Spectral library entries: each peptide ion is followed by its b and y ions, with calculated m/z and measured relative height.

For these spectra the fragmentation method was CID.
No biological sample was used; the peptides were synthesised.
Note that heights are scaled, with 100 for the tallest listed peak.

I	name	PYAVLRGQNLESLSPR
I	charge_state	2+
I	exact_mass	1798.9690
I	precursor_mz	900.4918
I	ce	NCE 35
mass,norm. int. (%),annotation
261.123,5,b2+
272.172,6,y2+
332.160,21,b3+
359.204,8,y3+
431.229,12,b4+
443.251,2,b8++
458.248,2,y8++
472.288,6,y4+
500.272,4,b9++
522.278,2,y9++
544.313,6,b5+
550.788,2,y10++
559.320,85,y5+
621.336,3,b11++
628.839,6,y11++
685.381,5,y12++
688.362,14,y6+
700.414,32,b6+
721.394,3,b13++
734.915,5,y13++
757.436,10,b7+
764.910,6,b14++
770.434,17,y14++
801.446,17,y7+
813.436,6,b15++
851.965,14,y15++
885.494,74,b8+
915.489,13,y8+
999.537,11,b9+
1043.548,10,y9+
1100.569,95,y10+
1112.621,14,b10+
1241.664,100,b11+
1256.671,2,y11+
1328.696,14,b12+
1369.755,2,y12+
1441.780,25,b13+
1468.823,2,y13+
1528.812,28,b14+
1539.860,2,y14+
1625.865,7,b15+
1702.923,1,y15+
END

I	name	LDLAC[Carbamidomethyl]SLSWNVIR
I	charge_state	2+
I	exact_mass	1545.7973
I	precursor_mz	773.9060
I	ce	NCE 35
mass,norm. int. (%),annotation
229.118,3,b2+
288.203,19,y2+
342.202,18,b3+
387.271,15,y3+
413.239,21,b4+
444.259,2,y7++
501.314,54,y4+
567.790,12,y9++
573.270,20,b5+
603.308,20,y10++
659.850,84,y11++
660.302,84,b6+
687.394,58,y5+
717.364,15,y12++
773.386,1,b7+
774.426,1,y6+
860.418,14,b8+
887.510,65,y7+
974.542,95,y8+
1046.498,15,b9+
1134.572,100,y9+
1160.541,8,b10+
1205.609,27,y10+
1259.609,17,b11+
1318.694,4,y11+
1372.693,14,b12+
END

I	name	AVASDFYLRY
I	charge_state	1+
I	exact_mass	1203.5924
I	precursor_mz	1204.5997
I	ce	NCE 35
mass,norm. int. (%),annotation
338.182,1,y2+
444.209,1,b5+
451.266,1,y3+
591.277,2,b6+
614.330,3,y4+
754.341,3,b7+
761.398,100,y5+
867.425,2,b8+
876.425,3,y6+
963.457,2,y7+
1023.526,21,b9+
1034.494,2,y8+
1133.563,1,y9+
END

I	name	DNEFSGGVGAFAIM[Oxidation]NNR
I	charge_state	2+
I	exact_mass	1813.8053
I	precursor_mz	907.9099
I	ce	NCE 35
mass,norm. int. (%),annotation
289.162,2,y2+
359.120,3,b3+
403.205,7,y3+
505.248,4,y9++
506.188,4,b4+
550.240,35,y4+
583.293,1,y11++
593.220,4,b5+
611.803,2,y12++
650.242,5,b6+
663.324,24,y5+
707.263,4,b7+
728.854,20,y14++
734.361,44,y6+
793.375,17,y15++
806.332,24,b8+
850.396,9,y16++
863.353,9,b9+
881.430,44,y7+
934.390,13,b10+
952.467,11,y8+
1009.488,100,y9+
1081.458,13,b11+
1108.557,8,y10+
1152.496,10,b12+
1165.578,14,y11+
1222.600,25,y12+
1265.580,21,b13+
1309.632,22,y13+
1412.615,6,b14+
1456.700,5,y14+
1526.658,5,b15+
1640.701,4,b16+
END

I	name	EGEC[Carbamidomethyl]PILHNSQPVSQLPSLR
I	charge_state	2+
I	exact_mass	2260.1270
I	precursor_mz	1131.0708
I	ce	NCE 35
mass,norm. int. (%),annotation
472.288,53,y4+
476.145,1,b4+
569.253,2,b10++
573.197,1,b5+
585.372,19,y5+
606.341,2,y11++
633.283,2,b11++
663.362,1,y12++
681.809,1,b12++
686.281,7,b6+
713.430,10,y6+
774.859,1,b14++
799.365,12,b7+
800.462,41,y7+
899.531,4,y8+
936.424,35,b8+
987.473,1,b18++
996.584,100,y9+
1038.039,2,y18++
1044.015,2,b19++
1050.467,12,b9+
1124.642,8,y10+
1137.499,2,b10+
1211.674,28,y11+
1265.558,24,b11+
1325.717,51,y12+
1362.611,2,b12+
1461.679,6,b13+
1462.776,70,y13+
1548.711,2,b14+
1575.860,19,y14+
1676.770,3,b15+
1688.944,2,y15+
1785.997,1,y16+
1789.854,6,b16+
END

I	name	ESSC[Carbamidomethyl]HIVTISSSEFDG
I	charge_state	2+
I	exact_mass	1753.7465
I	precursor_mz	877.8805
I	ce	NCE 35
mass,norm. int. (%),annotation
304.114,1,b3+
338.135,6,y3+
464.145,1,b4+
467.177,2,y4+
514.247,1,b9++
554.209,6,y5+
557.763,1,b10++
601.203,2,b5+
601.280,2,b11++
641.241,8,y6+
644.796,1,b12++
646.312,1,y12++
709.317,9,b13++
714.288,9,b6+
726.327,4,y13++
728.273,77,y7+
769.843,4,y14++
782.851,14,b14++
813.356,55,b7+
813.359,55,y15++
840.365,33,b15++
841.357,21,y8+
914.404,15,b8+
942.405,42,y9+
1027.488,100,b9+
1041.474,7,y10+
1114.520,18,b10+
1154.558,2,y11+
1201.552,9,b11+
1288.584,6,b12+
1291.616,1,y12+
1417.626,20,b13+
1451.647,1,y13+
1538.679,1,y14+
1564.695,1,b14+
END

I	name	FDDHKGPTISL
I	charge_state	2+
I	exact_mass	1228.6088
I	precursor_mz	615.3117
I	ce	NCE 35
mass,norm. int. (%),annotation
219.134,11,y2+
263.103,4,b2+
322.145,1,b5++
332.218,2,y3+
358.221,1,y7++
378.130,7,b3+
399.182,2,b7++
426.751,26,y8++
433.266,2,y4+
449.706,8,b8++
484.264,100,y9++
506.248,92,b9++
515.188,15,b4+
530.318,7,y5+
541.777,30,y10++
549.764,62,b10++
587.340,16,y6+
643.283,19,b5+
700.305,6,b6+
715.435,20,y7+
797.358,3,b7+
852.494,13,y8+
898.405,8,b8+
967.521,9,y9+
1011.489,22,b9+
1082.548,1,y10+
1098.521,1,b10+
END

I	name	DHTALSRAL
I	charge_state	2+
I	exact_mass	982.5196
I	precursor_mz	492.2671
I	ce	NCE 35
mass,norm. int. (%),annotation
203.139,3,y2+
213.093,1,b4++
253.093,14,b2+
280.182,1,y5++
313.151,1,b6++
315.700,1,y6++
354.141,16,b3+
359.240,9,y3+
366.224,1,y7++
391.201,19,b7++
425.178,34,b4+
426.720,58,b8++
434.754,38,y8++
446.272,58,y4+
538.262,12,b5+
559.356,47,y5+
625.294,5,b6+
630.393,66,y6+
731.441,100,y7+
781.395,4,b7+
852.432,2,b8+
END